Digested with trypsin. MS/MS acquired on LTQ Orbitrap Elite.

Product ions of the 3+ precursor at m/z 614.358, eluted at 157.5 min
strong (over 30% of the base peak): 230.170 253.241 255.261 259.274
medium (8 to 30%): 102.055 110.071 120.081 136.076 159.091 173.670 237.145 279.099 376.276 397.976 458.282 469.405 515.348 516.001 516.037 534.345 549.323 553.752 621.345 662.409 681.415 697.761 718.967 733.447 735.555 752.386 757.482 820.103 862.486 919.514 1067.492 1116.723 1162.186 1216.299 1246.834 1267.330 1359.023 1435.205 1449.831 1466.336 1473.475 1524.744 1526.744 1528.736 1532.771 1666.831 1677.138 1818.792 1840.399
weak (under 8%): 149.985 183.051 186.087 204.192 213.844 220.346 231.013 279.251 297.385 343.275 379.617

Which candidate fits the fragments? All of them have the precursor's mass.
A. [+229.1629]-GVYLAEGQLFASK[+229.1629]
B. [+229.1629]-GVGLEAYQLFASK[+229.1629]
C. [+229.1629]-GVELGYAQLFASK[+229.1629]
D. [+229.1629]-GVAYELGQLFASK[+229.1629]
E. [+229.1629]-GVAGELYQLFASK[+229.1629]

Answer: A
The number of matched b and y ions is 8 for A, 4 for B, 4 for C, 5 for D and 4 for E.

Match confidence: 0.99
Fragment assignments:
  102.055 imm. E
  120.081 imm. F
  136.076 imm. Y
  230.170 tag ion
  376.276 y1+
  534.345 y3+
  549.323 b3+
  662.409 b4+
  681.415 y4+
  733.447 b5+
  862.486 b6+
  919.514 b7+